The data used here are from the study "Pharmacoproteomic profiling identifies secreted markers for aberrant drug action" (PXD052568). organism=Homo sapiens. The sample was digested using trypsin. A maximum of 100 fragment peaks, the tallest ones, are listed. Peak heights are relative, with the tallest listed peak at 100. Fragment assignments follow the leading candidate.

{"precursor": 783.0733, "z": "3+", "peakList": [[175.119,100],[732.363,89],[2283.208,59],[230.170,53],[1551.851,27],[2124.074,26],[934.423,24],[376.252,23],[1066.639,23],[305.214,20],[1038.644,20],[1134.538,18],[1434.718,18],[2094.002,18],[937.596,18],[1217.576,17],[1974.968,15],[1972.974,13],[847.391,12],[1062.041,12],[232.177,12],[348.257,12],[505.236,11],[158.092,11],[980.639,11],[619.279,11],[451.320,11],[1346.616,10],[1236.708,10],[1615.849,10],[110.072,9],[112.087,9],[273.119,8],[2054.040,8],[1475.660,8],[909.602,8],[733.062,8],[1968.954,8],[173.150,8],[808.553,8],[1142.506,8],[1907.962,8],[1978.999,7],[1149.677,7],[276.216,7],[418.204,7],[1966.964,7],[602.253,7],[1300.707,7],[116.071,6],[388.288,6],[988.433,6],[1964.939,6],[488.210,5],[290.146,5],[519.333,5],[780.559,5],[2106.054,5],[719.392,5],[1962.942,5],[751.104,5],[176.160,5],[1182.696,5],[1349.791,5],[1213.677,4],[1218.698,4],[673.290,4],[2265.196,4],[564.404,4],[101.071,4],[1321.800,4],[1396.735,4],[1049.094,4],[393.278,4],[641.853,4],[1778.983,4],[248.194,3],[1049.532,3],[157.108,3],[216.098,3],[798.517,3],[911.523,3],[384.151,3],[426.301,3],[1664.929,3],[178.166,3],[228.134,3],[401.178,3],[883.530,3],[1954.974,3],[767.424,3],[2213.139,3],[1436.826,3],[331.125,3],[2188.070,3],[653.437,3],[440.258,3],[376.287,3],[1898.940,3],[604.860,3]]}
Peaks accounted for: [(175.119, "y1"), (290.146, "y2"), (418.204, "y3"), (505.236, "y4"), (619.279, "y5"), (732.363, "y6"), (847.391, "y7"), (934.423, "y8"), (1134.538, "y10"), (376.252, "b1"), (808.553, "b2"), (937.596, "b3"), (1066.639, "b4"), (1213.677, "b5"), (1300.707, "b6"), (1615.849, "b9"), (157.108, "y1-H2O"), (158.092, "y1-NH3"), (273.119, "y2-NH3"), (401.178, "y3-NH3"), (488.210, "y4-NH3"), (602.253, "y5-NH3"), (1217.576, "y11-CH4SO"), (1346.616, "y12-CH4SO"), (1475.660, "y13-CH4SO"), (1907.962, "y14-CH4SO"), (1149.677, "b5-CH4SO"), (1236.708, "b6-CH4SO"), (641.853, "b6-H2O(2+)"), (1349.791, "b7-CH4SO"), (1436.826, "b8-CH4SO"), (1551.851, "b9-CH4SO"), (1664.929, "b10-CH4SO"), (1778.983, "b11-CH4SO"), (348.257, "a1"), (780.559, "a2"), (909.602, "a3"), (1038.644, "a4"), (216.098, "internal SQ"), (228.134, "internal LN"), (331.125, "internal SQD"), (101.071, "immonium Q"), (112.087, "immonium R-NH3"), (305.214, "tag ion")]
What it could be:
1. [TMTpro]-AK[TMTpro]EEM[Oxidation]SLSDLNSQDR (0.99)
Error: -0.1 ppm | Explained intensity: 57% | Backbone bonds with an ion: 14 of 14 | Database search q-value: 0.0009 | Protein: Starch-binding domain-containing protein 1 (STBD1, O95210) | Protein positions: 183-197 | Taxon: Homo sapiens | Neutral mass: 2346.198 Da